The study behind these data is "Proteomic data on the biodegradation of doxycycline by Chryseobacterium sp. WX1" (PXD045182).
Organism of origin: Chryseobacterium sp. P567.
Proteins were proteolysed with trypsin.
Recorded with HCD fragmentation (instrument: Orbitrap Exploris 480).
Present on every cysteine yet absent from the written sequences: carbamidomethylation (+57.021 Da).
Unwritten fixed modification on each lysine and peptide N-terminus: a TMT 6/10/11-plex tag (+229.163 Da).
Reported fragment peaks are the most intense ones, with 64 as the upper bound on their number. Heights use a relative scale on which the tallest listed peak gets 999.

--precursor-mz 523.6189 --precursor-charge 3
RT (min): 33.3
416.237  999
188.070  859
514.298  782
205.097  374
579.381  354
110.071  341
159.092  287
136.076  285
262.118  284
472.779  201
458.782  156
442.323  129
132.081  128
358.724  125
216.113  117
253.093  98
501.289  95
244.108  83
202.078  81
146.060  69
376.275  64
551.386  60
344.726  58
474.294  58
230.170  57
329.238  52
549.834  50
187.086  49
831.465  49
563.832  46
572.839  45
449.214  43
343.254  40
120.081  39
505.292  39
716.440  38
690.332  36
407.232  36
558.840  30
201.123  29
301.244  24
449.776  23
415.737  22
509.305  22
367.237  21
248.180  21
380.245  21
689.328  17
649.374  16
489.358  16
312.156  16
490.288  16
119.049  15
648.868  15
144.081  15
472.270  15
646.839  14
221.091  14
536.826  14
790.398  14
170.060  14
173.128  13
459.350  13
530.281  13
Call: VLHHDITVYGW
Certainty: 99%
PTMs: only the fixed ones; Chemical formula: C72[13C]4H110N17[15N]O18; Monoisotopic mass: 1567.8350 Da; Mass error: -0.1 ppm; Matched intensity: 68%; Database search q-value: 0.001; Cleavage: one end was not made by the enzyme; Order not fixed by the main ion series: T7-V8
Explained peaks:
416.237  b5 2+
514.298  b7-H2O 2+
205.097  y1
579.381  b3
110.071  imm H
159.092  imm W
136.076  imm Y
262.118  y2
472.779  b6 2+
442.323  b2
358.724  b4 2+
253.093  internal HD
244.108  y2-H2O
551.386  a3
230.170  intact tag
329.238  b1
187.086  y1-H2O
831.465  b5
563.832  b8-H2O 2+
572.839  b8 2+
716.440  b4
407.232  b5-H2O 2+
201.123  internal TV
301.244  a1
221.091  internal YG
173.128  internal TV-CO